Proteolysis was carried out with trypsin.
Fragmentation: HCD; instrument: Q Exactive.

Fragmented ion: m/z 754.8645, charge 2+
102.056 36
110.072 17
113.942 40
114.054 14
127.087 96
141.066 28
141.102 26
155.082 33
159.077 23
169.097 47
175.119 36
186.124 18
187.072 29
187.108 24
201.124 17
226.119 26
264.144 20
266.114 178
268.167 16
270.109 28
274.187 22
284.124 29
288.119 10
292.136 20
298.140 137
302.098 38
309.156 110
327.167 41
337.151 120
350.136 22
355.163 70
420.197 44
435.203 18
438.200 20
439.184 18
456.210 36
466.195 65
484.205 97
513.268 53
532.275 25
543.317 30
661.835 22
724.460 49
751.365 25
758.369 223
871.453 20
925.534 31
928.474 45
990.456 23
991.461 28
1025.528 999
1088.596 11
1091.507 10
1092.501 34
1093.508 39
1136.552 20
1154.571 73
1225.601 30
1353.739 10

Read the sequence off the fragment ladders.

The precursor m/z of 754.8645 at charge 2+ translates to a neutral mass of 1507.714 Da.

Reading the y ions from the C-terminus, with water plus a proton (19.018) as the start:
y1 175.119: +156.101 = R
y2 274.187: +99.068 = V
y4 532.275: +258.088 = maybe E + E
y6 758.369: +226.094 = a gap that could be E + P
y7 871.453: +113.084 = L/I
y8 928.474: +57.021 = G
y9 1025.528: +97.054 = P
y10 1154.571: +129.043 = E
y11 1225.601: +71.030 = A
Between the last y ion and the whole peptide (MH+): 283.12 = a gap that could be P + W

The b series goes from the N-terminus, and its starting value is a proton (1.007):
b? 187.072: +186.065 = a gap that could be W, or A + D, or E + G
b? 284.124: +97.052 = P
b? 355.163: +71.039 = A
b? 484.205: +129.042 = E
b? 751.365: +267.160 = an unresolved gap

Result: [186.065 Da]PAEPGL[226.094 Da][258.088 Da]VR, incomplete where a mass is shown. Mass does not tell L from I, so L stands for either.

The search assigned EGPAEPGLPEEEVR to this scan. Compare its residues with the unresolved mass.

The gap of 186.065 is EG, calculated 186.064.
The gap of 226.094 is PE, calculated 226.095.
The gap of 258.088 is EE, calculated 258.085.
Whole peptide: calculated 1507.715 Da, measured 1507.714.

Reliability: 99%
Fragment matches: 102.056 = a1; 127.087 = int. GP-CO; 141.102 = int. PA-CO; 155.082 = int. GP; 159.077 = a2; 169.097 = int. PA; 175.119 = y1; 187.072 = b2; 226.119 = int. GPA; 266.114 = b3-H2O; 268.167 = int. PGL; 274.187 = y2; 284.124 = b3; 298.140 = int. PAE; 327.167 = a4; 337.151 = b4-H2O; 355.163 = b4; 456.210 = a5; 466.195 = b5-H2O; 484.205 = b5; 513.268 = y9^2; 532.275 = y4; 661.835 = y12^2; 751.365 = b8; 758.369 = y6; 871.453 = y7; 928.474 = y8; 1025.528 = y9; 1136.552 = y10-H2O; 1154.571 = y10; 1225.601 = y11